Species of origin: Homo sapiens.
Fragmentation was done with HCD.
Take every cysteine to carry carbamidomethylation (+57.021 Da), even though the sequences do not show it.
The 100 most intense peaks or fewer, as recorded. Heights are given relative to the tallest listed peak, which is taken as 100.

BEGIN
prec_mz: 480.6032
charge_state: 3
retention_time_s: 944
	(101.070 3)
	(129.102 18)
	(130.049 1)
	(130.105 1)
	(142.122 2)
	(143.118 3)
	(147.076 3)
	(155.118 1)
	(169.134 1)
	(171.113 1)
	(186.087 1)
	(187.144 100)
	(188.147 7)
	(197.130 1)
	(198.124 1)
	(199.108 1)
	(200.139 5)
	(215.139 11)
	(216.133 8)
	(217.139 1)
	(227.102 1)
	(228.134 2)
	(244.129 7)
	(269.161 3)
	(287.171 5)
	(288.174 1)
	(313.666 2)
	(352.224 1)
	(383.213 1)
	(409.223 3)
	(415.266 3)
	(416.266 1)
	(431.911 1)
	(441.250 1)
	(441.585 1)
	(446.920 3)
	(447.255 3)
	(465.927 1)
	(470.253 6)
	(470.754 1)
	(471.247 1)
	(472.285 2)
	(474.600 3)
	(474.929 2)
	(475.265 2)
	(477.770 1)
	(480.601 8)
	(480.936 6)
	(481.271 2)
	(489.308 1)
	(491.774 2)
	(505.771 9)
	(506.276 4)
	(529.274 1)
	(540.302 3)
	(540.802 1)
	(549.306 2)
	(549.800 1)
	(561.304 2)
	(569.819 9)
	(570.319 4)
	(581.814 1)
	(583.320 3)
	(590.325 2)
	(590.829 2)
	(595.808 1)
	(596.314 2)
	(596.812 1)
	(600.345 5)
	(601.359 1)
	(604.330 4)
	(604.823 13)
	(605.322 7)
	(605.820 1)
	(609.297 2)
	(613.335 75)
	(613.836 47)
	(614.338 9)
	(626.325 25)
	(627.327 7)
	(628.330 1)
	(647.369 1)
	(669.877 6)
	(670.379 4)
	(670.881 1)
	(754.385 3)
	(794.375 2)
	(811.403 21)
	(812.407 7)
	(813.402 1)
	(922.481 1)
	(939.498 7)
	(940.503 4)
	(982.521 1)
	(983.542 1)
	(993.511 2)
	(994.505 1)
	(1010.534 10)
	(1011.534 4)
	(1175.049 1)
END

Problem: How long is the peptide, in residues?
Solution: It contains 13 residues.

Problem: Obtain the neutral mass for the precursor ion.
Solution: Evaluating 3 × (m/z − 1.00728) gives 1438.788 Da.

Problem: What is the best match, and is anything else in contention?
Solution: TISKAKGQPREPQ
Match confidence: very strong
Other candidates: -

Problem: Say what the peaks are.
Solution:
101.070	imm Q
130.049	y1-17
147.076	y1
186.087	internal-GQ
187.144	a2
188.147	a2 isotope
197.130	b2-18
198.124	internal-SK-18
200.139	internal-KA
215.139	b2
216.133	internal-SK
217.139	internal-SK isotope
227.102	y2-17
244.129	y2
269.161	internal-SKA-18
287.171	internal-SKA
288.174	internal-SKA isotope
313.666	y5^2+
409.223	y11^3+
415.266	internal-SKAK
416.266	internal-SKAK isotope
446.920	y12^3+
447.255	y12^3+ isotope
470.253	y8^2+
470.754	y8^2+ isotope
474.600	p-18^3+
480.601	p^3+
480.936	p^3+ isotope
481.271	p^3+ 2nd isotope
505.771	y9^2+
506.276	y9^2+ isotope
529.274	y4
561.304	y10-17^2+
569.819	y10^2+
570.319	y10^2+ isotope
590.325	b11-17^2+
590.829	b11-17^2+ isotope
604.330	y11-18^2+
604.823	y11-17^2+
605.322	y11-17^2+ isotope
605.820	y11-17^2+ 2nd isotope
609.297	y5-17
613.335	y11^2+
613.836	y11^2+ isotope
614.338	y11^2+ 2nd isotope
626.325	y5
627.327	y5 isotope
628.330	y5 2nd isotope
647.369	b12^2+
669.877	y12^2+
670.379	y12^2+ isotope
670.881	y12^2+ 2nd isotope
754.385	y6
794.375	y7-17
811.403	y7
812.407	y7 isotope
922.481	y8-17
939.498	y8
940.503	y8 isotope
993.511	y9-17
1010.534	y9
1011.534	y9 isotope